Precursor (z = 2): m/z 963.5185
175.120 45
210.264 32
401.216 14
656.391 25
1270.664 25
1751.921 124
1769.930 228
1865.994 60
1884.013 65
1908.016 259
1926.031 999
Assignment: RVGGANYQVPVEVRPER, probability 90%
Matched intensity: 78%
Bond coverage: 4 of 16
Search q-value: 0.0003
Protein's organism: Bacillus subtilis
Precursor neutral mass: 1925.022 Da
Residues whose order the peaks leave open: V2-E12, V13-R14, P15-E16
Ion assignments:
- precursor, 1926.031
- y16, 1769.930
- b16, 1751.921
- y1, 175.120
- y5, 656.391
- b12, 1270.664
- y3, 401.216

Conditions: Biological source: Bacillus subtilis subsp. subtilis str. 168. Conditions of this sample: strain: 168. The peptides come from proteins digested with trypsin. The mass spectrometer used for acquisition was Q Exactive.